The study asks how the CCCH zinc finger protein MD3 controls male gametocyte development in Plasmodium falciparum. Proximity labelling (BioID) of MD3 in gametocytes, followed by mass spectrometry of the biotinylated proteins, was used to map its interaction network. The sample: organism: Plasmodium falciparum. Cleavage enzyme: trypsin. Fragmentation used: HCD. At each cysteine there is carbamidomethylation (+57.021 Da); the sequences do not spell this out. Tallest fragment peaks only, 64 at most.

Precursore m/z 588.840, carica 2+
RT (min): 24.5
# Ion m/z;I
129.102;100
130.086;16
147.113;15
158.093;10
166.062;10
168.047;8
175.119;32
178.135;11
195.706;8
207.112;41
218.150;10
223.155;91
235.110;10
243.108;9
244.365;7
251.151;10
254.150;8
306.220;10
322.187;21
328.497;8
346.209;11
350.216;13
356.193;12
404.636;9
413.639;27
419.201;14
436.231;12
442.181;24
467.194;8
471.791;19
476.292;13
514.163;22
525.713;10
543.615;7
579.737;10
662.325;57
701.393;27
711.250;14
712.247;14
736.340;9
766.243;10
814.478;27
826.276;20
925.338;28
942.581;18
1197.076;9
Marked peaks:
| m/z | ion |
|---|---|
| 147.113 | y1 |
| 218.150 | y2 |
| 346.209 | y3 |
| 701.393 | y6 |
| 814.478 | y7 |
| 942.581 | y8 |
| 471.791 | y8 2+ |
| 235.110 | b2 |
| 476.292 | b4 |
| 129.102 | y1-H2O |
| 130.086 | y1-NH3 |
| 207.112 | a2 |
| 356.193 | LNQ internal |
Sequence: SFKLNQLQAK (99%)
Matched intensity: 36%
Cleavages seen: 6 of 9
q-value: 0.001
Neutral mass: 1175.665 Da